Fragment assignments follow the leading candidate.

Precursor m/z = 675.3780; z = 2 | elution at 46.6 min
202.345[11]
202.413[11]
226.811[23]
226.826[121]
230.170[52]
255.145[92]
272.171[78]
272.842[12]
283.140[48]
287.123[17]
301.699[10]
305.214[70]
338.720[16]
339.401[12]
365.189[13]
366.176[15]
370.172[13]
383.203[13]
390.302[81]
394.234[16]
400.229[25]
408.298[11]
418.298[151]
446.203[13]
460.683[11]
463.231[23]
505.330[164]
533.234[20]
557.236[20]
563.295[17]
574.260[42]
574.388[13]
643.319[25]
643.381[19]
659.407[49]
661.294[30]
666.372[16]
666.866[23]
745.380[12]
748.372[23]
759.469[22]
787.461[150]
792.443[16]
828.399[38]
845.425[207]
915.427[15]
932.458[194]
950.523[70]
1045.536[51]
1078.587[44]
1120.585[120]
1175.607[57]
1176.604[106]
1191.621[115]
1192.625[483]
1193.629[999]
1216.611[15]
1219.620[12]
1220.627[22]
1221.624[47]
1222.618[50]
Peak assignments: 272.171 = y2, 400.229 = y3, 563.295 = y4, 748.372 = y6, 845.425 = y7, 932.458 = y8, 418.298 = b1, 505.330 = b2, 659.407 = b4, 787.461 = b5, 950.523 = b6, 1078.587 = b7, 255.145 = y2-NH3, 383.203 = y3-NH3, 366.176 = y6-NH3(2+), 828.399 = y7-NH3, 915.427 = y8-NH3, 390.302 = a1, 574.388 = a3, 759.469 = a5, 666.372 = precursor-H2O(2+), 666.866 = precursor-NH3(2+), 283.140 = int. PGQ, 370.172 = int. SPGQ, 446.203 = int. PGQY, 574.260 = int. PGQYQ, 305.214 = cleaved tag
Rank 1: (tmtpro)-LSPGQYQPR, confident
PTMs: a TMTpro tag on the N-terminus; Formula: C54[13C]7H97N15[15N]2O17; Backbone bonds with an ion: 7 of 8; From protein: Chromosome partitioning protein (parB, Q6MGM0); Neutral mass: 1348.741 Da; Order not shown by the fragments: P8-R9

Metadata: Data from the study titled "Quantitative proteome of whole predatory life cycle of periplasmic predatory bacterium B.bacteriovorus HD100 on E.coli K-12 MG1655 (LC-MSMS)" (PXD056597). Organism of origin: Bdellovibrio bacteriovorus HD100. Conditions of this sample: strain: HD100 and K-12 MG1655; material: cell pellet; genotype: wild type; medium: Ca/HEPES buffer. Proteolysis: trypsin. Instrument used: Orbitrap Fusion Lumos.